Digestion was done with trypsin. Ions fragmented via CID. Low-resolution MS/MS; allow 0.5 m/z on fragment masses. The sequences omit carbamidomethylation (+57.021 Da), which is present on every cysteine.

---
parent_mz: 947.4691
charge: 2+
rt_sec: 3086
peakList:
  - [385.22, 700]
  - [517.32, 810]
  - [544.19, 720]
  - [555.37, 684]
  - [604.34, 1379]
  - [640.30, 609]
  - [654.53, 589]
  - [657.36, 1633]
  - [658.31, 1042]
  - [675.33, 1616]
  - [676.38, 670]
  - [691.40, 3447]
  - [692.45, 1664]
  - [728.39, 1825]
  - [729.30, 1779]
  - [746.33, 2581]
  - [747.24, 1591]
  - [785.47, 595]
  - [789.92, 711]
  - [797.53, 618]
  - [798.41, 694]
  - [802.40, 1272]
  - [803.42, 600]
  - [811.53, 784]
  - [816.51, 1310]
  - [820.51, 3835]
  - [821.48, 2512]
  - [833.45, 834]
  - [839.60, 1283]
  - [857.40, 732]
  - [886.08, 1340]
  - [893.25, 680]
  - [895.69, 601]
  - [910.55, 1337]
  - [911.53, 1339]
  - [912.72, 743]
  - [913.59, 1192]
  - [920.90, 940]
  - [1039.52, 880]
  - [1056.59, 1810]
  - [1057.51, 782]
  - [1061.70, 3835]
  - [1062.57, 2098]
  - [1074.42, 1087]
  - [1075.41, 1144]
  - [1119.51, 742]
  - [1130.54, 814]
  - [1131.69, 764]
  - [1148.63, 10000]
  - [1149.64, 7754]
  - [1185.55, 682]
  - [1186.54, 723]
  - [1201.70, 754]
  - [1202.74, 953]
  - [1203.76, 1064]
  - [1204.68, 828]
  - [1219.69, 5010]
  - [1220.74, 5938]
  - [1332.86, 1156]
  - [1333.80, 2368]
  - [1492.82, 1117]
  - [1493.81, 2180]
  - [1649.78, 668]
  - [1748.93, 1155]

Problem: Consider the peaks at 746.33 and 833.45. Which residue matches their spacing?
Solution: A difference of 87.12 is observed; it matches serine (S), residue mass 87.03.

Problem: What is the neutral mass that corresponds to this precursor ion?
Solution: The value is 1892.924 Da, the product of (m/z − 1.00728) and 2.

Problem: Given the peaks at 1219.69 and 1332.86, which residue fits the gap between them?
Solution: For a gap of 113.17, the match is leucine or isoleucine (L/I), with residue mass 113.08.

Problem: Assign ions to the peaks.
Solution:
b4-NH3 385.22
y5 517.32
b5-H2O 544.19
y6 604.34
b6-H2O 657.36
b6 675.33
b6 isotope 676.38
y7 691.40
y7 isotope 692.45
b7-H2O 728.39
b7 746.33
b7 isotope 747.24
y8 820.51
y8 isotope 821.48
b8 833.45
y16++ 839.60
b10-H2O 1056.59
y10 1061.70
y10 isotope 1062.57
b10 1074.42
y11-H2O 1130.54
y11 1148.63
y11 isotope 1149.64
b11-H2O 1185.55
b11-NH3 1186.54
y12-H2O 1201.70
y12-NH3 1202.74
y12 1219.69
y13 1332.86
y14 1492.82

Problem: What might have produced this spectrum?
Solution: DTGQCLASLQESSGTIVK
Posterior probability: 99%

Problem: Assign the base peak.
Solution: Peak m/z 1148.63 -> y11: the last 11 residues (SLQESSGTIVK), charge 1+.

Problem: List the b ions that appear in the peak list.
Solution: b6, b7, b8 and b10.